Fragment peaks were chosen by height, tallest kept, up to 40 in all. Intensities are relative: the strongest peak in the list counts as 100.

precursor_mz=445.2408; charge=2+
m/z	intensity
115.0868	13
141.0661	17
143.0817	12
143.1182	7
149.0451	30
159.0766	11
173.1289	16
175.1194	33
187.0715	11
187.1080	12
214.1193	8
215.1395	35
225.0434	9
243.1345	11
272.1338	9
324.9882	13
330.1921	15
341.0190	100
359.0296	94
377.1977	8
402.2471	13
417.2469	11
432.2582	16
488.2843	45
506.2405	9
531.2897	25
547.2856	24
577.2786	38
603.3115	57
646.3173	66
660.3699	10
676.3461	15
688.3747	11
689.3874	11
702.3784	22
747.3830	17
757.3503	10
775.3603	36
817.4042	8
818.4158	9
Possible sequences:
* AGTLDSVAR (prob. 90%)
Mods: none; Molecular formula: C36H64N12O14; Mass error: +0.6 ppm; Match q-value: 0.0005; Protein match: Mycosin-2 (mycP2, O05458); Position in protein: 274-282; Organism: Mycobacterium tuberculosis
Fragment matches: 175.12 (y(1)); 432.26 (y(4)); 547.29 (y(5)); 660.37 (y(6))
Another precursor seems to contribute: ADVDAIER [z=2] - 187.07 (b(2)); 417.25 (y(3)); 488.28 (y(4)); 603.31 (y(5)); 702.38 (y(6)); 817.40 (y(7))

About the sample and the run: Sample: Mycobacterium tuberculosis H37Rv. Digestion protease: trypsin. The mass spectrometer used for acquisition was Orbitrap Eclipse.